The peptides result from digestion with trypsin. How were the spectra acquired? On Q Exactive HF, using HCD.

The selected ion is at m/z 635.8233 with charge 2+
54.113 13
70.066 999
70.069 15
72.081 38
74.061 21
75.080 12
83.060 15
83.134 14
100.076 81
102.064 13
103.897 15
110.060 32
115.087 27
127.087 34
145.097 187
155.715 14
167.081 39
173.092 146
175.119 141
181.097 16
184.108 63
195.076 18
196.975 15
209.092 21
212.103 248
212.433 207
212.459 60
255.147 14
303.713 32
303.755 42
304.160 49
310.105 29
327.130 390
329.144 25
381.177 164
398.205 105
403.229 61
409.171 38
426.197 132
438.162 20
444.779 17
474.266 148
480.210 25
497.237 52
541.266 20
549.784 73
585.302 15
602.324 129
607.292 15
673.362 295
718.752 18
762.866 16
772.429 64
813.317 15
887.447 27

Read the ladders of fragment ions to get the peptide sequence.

A neutral mass of 1269.632 Da follows from the precursor at m/z 635.8233 with charge 2+.

y ions, from the C-terminus, starting at water plus a proton (19.018):
y1 175.119: +156.101 = R
y2 304.160: +129.041 = E
y3 403.229: +99.069 = V
y4 474.266: +71.037 = A
y5 602.324: +128.058 = Q
y6 673.362: +71.038 = A
y7 772.429: +99.067 = V
y8 887.447: +115.018 = D
Interval from the last y ion to the full peptide (MH+): 383.19 = a stretch of undetermined residues

That gives <383.19>DVAQAVER; these steps do not settle the rest.

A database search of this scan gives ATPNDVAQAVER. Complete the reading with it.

ATPN accounts for the 383.19 gap (calc. 383.180).
Its calculated mass is 1269.631 Da, and the precursor gives 1269.632.

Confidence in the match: 99%
Identified fragments: [(70.07, "imm. P"), (72.08, "imm. V"), (74.06, "imm. T"), (145.10, "a2"), (173.09, "b2"), (175.12, "y1"), (184.11, "PN-CO internal"), (212.10, "PN internal"), (304.16, "y2"), (327.13, "PND internal"), (329.14, "NDV internal"), (403.23, "y3"), (426.20, "PNDV internal"), (474.27, "y4"), (497.24, "PNDVA internal"), (541.27, "y10-NH3^2"), (549.78, "y10^2"), (585.30, "y5-NH3"), (602.32, "y5"), (673.36, "y6"), (772.43, "y7"), (887.45, "y8")]